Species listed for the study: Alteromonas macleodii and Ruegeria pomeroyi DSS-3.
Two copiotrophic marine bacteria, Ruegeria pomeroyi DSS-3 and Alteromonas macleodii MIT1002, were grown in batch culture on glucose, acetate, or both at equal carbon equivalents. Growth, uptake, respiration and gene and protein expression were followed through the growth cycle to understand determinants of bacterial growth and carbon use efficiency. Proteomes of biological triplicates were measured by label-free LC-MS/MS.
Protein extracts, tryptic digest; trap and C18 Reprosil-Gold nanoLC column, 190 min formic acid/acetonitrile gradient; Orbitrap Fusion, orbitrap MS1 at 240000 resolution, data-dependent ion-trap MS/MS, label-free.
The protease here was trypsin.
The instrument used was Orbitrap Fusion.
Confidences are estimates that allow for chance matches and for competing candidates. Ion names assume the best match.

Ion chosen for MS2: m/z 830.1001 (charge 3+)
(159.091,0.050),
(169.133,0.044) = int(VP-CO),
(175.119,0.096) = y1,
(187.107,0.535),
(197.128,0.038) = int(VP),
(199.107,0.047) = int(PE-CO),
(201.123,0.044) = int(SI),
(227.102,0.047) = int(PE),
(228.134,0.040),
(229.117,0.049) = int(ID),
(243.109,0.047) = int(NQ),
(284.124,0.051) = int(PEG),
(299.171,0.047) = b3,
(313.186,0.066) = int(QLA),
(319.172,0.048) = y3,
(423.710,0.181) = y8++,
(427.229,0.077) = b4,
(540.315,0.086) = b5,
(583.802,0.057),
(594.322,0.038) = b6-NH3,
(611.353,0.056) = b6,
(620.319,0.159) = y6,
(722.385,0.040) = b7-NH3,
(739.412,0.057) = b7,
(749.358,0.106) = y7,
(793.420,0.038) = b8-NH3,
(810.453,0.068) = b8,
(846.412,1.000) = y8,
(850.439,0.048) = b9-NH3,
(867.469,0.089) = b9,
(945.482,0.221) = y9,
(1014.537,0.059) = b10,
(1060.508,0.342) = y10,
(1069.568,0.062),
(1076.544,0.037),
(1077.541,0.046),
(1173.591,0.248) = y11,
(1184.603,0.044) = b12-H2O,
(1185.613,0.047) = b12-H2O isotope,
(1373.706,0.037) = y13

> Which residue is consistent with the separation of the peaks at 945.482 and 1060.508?
Subtraction gives 115.026, which matches the residue mass of aspartate (D) (115.027).

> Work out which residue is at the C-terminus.
The residue is arginine (R).

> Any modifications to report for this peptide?
No reportable modification.

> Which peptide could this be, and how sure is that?
LANQLAQAGFTSIIDVPEGMLGSR
Confidence: very strong, 99%

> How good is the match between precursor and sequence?
Calc. m/z 830.1003, error -0.3 ppm.